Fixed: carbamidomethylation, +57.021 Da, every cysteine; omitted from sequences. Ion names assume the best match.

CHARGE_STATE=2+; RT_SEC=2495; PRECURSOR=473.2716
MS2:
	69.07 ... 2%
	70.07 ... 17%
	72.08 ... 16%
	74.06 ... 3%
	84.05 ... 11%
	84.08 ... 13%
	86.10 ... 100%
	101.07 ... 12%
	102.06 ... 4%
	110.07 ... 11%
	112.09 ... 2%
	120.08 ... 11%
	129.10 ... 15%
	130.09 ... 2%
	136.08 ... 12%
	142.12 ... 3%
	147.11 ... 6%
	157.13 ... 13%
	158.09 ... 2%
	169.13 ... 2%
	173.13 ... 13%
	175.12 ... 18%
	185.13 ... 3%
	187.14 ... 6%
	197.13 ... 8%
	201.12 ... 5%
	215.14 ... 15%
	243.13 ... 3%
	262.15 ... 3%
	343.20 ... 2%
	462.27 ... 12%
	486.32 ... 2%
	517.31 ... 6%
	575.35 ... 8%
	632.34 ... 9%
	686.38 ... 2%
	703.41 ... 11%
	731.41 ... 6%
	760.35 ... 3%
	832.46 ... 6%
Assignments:
* 86.10 = imm L/I
* 175.12 = y1+
* 215.14 = a2+
* 173.13 = LS-CO internal
* 101.07 = imm Q
* 462.27 = y4+
* 703.41 = y6+
* 84.05 = imm E-H2O
* 575.35 = y5+
* 832.46 = y7+
* 201.12 = LS internal
* 102.06 = imm E
* 262.15 = y2+
* 243.13 = b2+
* 158.09 = y1-NH3+
* 343.20 = a3+
* 112.09 = imm R-NH3
* 686.38 = y6-NH3+
Top hit: LEQLSISR, 99%
Mods: none
Elemental formula: C40H72N12O14
Calculated monoisotopic mass: 944.5291 Da
Precursor error: -0.5 ppm
Share of listed intensity explained: 57%
Bonds covered: 6 of 7
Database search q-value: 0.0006
Observed mass: 944.529 Da
Residues whose order the peaks leave open: S5-I6

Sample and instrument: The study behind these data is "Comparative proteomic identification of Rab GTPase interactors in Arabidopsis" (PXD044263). Sample origin: Arabidopsis thaliana. Sample conditions: strain: Col-0; material: roots; treatment: naphthyl acetic acid; dose: 5 µM; time: 3 days after treatment (17 days growth); medium: 0.3x Murashige and Skoog, 1% sucrose, liquid; extract: anti-GFP co-immunoprecipitation of crosslinked microsomes. Peptides were produced with trypsin as the protease. Acquisition was done on Q Exactive.